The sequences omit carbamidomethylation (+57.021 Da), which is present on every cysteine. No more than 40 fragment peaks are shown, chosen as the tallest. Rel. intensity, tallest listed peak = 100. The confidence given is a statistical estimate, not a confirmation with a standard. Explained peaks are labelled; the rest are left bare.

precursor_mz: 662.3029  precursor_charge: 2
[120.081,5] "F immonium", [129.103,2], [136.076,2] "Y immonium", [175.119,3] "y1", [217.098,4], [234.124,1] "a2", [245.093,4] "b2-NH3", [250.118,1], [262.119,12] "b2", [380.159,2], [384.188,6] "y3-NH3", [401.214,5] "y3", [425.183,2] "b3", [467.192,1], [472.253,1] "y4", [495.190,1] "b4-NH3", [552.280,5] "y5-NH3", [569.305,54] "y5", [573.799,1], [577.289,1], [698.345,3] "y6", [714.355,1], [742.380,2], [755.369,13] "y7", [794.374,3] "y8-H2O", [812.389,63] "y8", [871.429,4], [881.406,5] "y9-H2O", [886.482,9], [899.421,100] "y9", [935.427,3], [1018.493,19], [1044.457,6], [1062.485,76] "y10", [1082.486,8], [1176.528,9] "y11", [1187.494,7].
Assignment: FNYSGGEPAPER (99%)
Intensity explained: 84%
Protein match: Phosphoglucomutase (A6XGS3)
Order not fixed by the main ion series: P10-E11

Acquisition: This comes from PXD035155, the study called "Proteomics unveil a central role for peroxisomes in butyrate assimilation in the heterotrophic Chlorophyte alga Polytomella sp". The sample was sourced from Polytomella sp. SAG 198.80. Sample conditions: strain: SAG 198.80; material: cells; medium: HBP medium with butyrate (1 gC/L); time: exponential growth phase. Protease used: trypsin. The experiment used Q Exactive HF as its mass spectrometer.